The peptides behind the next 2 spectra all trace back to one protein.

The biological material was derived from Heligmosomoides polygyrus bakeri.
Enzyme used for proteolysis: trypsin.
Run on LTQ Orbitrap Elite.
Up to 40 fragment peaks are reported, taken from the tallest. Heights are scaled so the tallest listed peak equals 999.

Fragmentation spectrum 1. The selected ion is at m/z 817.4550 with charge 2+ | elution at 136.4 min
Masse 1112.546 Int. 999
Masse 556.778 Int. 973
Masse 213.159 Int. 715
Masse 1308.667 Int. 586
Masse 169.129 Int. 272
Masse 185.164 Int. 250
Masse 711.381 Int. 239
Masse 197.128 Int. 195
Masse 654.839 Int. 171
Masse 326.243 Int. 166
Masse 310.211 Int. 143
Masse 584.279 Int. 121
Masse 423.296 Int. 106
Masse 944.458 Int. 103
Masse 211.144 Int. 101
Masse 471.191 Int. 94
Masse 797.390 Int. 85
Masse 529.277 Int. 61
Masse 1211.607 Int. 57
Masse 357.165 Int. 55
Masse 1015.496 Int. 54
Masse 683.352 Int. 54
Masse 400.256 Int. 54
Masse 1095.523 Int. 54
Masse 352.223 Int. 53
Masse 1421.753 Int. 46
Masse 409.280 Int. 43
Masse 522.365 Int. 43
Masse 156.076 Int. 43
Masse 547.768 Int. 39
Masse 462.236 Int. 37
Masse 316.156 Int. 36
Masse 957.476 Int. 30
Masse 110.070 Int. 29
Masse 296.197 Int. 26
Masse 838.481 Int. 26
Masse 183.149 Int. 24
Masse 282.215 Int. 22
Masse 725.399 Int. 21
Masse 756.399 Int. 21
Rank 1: VILPVPAFNVINGGSH
ID confidence: very high
Other candidates: nothing close
Interpreted peaks: 1112.546 (y11); 556.778 (y11++); 213.159 (b2); 1308.667 (y13); 185.164 (a2); 711.381 (y14++); 197.128 (int. PV); 654.839 (y13++); 326.243 (b3); 310.211 (int. LPV); 584.279 (y6); 423.296 (b4); 944.458 (y9); 211.144 (int. LP); 471.191 (y5); 797.390 (y8); 529.277 (int. PAFNV); 1211.607 (y12); 1015.496 (y10); 683.352 (y7); 1095.523 (y11-NH3); 1421.753 (y14); 522.365 (b5); 156.076 (y1); 547.768 (y11-H2O++); 110.070 (H immonium); 183.149 (int. LP-CO)

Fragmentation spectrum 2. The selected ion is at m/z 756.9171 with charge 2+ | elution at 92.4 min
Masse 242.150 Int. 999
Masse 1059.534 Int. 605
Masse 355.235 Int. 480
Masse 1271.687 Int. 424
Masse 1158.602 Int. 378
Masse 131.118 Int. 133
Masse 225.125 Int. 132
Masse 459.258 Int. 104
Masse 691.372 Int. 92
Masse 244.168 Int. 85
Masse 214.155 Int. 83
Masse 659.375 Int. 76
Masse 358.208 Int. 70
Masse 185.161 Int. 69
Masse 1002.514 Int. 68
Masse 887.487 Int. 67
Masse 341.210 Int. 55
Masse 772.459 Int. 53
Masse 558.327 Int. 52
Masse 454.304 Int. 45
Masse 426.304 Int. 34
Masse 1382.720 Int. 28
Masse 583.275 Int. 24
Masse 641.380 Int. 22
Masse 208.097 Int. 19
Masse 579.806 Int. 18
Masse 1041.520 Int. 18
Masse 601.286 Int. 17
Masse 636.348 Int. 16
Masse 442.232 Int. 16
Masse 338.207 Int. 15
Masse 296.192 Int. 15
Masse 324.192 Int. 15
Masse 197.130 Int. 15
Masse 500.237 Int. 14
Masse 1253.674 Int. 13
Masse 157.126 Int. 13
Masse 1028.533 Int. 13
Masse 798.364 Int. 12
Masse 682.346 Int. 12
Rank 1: IQLVGDDLTVTNPK
ID confidence: very high
Other candidates: nothing close
Interpreted peaks: 242.150 (b2); 1059.534 (y10); 355.235 (b3); 1271.687 (y12); 1158.602 (y11); 225.125 (b2-NH3); 459.258 (y4); 691.372 (y13-H2O++); 244.168 (y2); 214.155 (a2); 659.375 (y6); 358.208 (y3); 1002.514 (y9); 887.487 (y8); 772.459 (y7); 558.327 (y5); 454.304 (b4); 1382.720 (y13-NH3); 579.806 (y11++); 1041.520 (y10-H2O); 636.348 (y12++); 442.232 (y4-NH3); 338.207 (b3-NH3); 1253.674 (y12-H2O)

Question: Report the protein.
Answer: Enolase (HPBE_LOCUS19274, A0A183GB30).

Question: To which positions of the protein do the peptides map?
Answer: VILPVPAFNVINGGSH (143-158), IQLVGDDLTVTNPK (283-296).

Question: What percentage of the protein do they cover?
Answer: Covered residues: 30/402 (7%).